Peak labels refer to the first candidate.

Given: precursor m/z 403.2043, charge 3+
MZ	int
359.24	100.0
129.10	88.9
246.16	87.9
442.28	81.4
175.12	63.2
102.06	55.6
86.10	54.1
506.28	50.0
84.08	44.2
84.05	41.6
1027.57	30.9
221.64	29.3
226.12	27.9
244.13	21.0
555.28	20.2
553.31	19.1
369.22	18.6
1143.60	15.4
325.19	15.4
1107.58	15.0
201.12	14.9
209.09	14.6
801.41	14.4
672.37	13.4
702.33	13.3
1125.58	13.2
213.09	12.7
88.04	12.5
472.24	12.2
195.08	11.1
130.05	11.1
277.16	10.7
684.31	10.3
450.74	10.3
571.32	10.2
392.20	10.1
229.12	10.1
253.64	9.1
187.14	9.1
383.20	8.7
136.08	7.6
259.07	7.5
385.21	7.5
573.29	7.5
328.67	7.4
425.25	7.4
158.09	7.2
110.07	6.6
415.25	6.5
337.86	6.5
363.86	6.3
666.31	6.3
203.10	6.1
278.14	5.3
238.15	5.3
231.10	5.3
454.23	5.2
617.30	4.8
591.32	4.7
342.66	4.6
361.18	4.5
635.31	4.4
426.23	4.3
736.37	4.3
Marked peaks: 175.12 y1 +R; 246.16 y2 +A; 359.24 y3 +I; 506.28 y4 +M(+15.99); 253.64 y4(2+); 635.31 y5 +E; 736.37 y6 +T; 244.13 b2 +DK; 472.24 b4 +VE; 573.29 b5 +T; 702.33 b6 +E; 158.09 y1-17; 442.28 y4-64; 221.64 y4-64(2+); 571.32 y5-64; 617.30 y5-18; 672.37 y6-64; 801.41 y7-64; 226.12 b2-18; 325.19 b3-18; 454.23 b4-18; 555.28 b5-18; 278.14 b5-18(2+); 684.31 b6-18; 342.66 b6-18(2+); 88.04 a1; 201.12 int. VE-28; 203.10 int. ET-28; 213.09 int. ET-18; 229.12 int. VE; 231.10 int. ET; 84.05 Imm-E-18; 84.08 Imm-K-17; 86.10 Imm-L/I; 102.06 Imm-E
Interpretation: DKVETEM(+15.99)IAR
P(correct): 99%
Elemental formula: C49H86N14O19S; Error: -0.3 ppm; Bond coverage: 7 of 9; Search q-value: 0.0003

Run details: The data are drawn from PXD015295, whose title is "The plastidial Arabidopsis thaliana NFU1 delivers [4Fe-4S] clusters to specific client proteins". Species of origin: Arabidopsis thaliana. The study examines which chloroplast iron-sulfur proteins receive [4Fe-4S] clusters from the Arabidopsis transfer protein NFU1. Recorded for this sample: material: seedlings; time: 14 days; extract: anti-GFP co-immunoprecipitate. The proteins were cleaved with trypsin. Which instrument? Q Exactive. These are deconvoluted peaks, so an ion of higher charge, the precursor included, can appear at its 1+ m/z.